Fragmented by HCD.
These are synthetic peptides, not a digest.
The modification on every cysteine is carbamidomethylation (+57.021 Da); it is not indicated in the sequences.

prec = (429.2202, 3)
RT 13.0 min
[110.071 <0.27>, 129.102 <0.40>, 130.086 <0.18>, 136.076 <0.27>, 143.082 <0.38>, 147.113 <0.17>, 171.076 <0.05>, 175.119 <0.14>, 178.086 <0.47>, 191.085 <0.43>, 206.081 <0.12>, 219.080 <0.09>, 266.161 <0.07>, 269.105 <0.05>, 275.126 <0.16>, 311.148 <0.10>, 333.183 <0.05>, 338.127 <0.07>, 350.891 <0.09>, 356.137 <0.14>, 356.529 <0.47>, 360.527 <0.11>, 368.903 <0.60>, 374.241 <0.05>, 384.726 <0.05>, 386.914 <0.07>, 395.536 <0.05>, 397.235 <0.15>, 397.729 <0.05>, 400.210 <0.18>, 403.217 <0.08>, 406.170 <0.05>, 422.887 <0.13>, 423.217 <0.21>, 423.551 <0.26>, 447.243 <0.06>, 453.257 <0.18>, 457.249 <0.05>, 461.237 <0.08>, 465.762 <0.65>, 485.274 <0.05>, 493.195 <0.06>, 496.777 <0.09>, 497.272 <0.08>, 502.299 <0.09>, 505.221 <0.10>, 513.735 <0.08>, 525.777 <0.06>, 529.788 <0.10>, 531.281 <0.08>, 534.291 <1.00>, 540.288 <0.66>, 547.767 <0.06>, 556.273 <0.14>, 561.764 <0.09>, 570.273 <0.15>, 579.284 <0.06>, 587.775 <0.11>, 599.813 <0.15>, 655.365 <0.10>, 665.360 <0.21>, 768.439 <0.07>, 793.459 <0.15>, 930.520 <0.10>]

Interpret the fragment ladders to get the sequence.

For precursor m/z 429.2202 and charge 3+: neutral mass 1284.639 Da.

Reading the y ions from the C-terminus, with water plus a proton (19.018) as the start:
y1 147.113: +128.095 = K
y3 374.241: +227.128 = possibly A + R, or L/I + N, or Q + V (order not shown)
y4 502.299: +128.058 = Q
y5 665.360: +163.061 = Y
y6 793.459: +128.099 = K
y7 930.520: +137.061 = H
Remainder from the last y ion to MH+: 355.13 = a gap, not read here

Here is the b series, read from the N-terminus and starting from a proton (1.007):
b2 219.080: +218.073 = possibly A + M(+15.99), or M + S (order not shown)
b3 356.137: +137.057 = H
b4 493.195: +137.058 = H

These steps get as far as <218.073>HHKYQ<227.128>K, leaving the gaps open.

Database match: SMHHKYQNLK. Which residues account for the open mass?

- SM: calculated 218.073, observed 218.073
- NL: calculated 227.127, observed 227.128
The whole peptide comes to 1284.640 Da, against 1284.639 measured.

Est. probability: 99%
Identified fragments: y1 (147.113) | y3 (374.241) | y4 (502.299) | y5 (665.360) | y5++ (333.183) | y6 (793.459) | y6++ (397.235) | y7 (930.520) | y7++ (465.762) | y8++ (534.291) | y8+++ (356.529) | y9++ (599.813) | y9+++ (400.210) | b2 (219.080) | b3 (356.137) | b4 (493.195) | b5++ (311.148) | b8++ (513.735) | b9++ (570.273) | y1-H2O (129.102) | y1-NH3 (130.086) | y4-NH3 (485.274) | y7-NH3++ (457.249) | y8-NH3++ (525.777) | b3-H2O (338.127) | b8-NH3++ (505.221) | b9-NH3++ (561.764) | a2 (191.085) | parent-H2O+++ (423.217) | parent-NH3+++ (423.551) | internal HK (266.161) | internal MH (269.105) | internal HH (275.126) | internal HHK (403.217) | internal YQN (406.170) | imm. H (110.071) | imm. Y (136.076)